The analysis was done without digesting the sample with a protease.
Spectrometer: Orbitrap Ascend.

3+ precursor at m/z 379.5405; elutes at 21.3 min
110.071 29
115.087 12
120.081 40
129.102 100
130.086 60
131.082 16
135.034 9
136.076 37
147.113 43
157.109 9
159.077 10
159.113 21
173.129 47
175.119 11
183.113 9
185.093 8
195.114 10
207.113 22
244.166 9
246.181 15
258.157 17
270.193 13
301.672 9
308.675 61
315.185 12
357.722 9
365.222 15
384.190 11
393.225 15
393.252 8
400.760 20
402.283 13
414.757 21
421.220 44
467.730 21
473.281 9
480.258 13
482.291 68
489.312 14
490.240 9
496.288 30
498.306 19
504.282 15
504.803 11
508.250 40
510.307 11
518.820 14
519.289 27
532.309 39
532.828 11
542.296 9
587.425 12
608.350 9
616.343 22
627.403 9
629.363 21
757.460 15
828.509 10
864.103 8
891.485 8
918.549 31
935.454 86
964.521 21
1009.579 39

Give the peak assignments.
y1 (147.11), y2 (246.18), y5 (532.31), y6 (629.36), y6²⁺ (315.19), b2 (258.16), b3 (421.22), b4 (508.25), y1-H2O (129.10), y1-NH3 (130.09), b4-H2O (490.24), a3 (393.23), a4 (480.26), internal PSAQ (384.19), immonium Y (136.08)

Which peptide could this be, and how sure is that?
1. RTYSPSAQVK	0.99

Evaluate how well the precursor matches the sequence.
The expected m/z is 379.5401, making the error +1.0 ppm.

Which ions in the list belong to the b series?
b2, b3 and b4.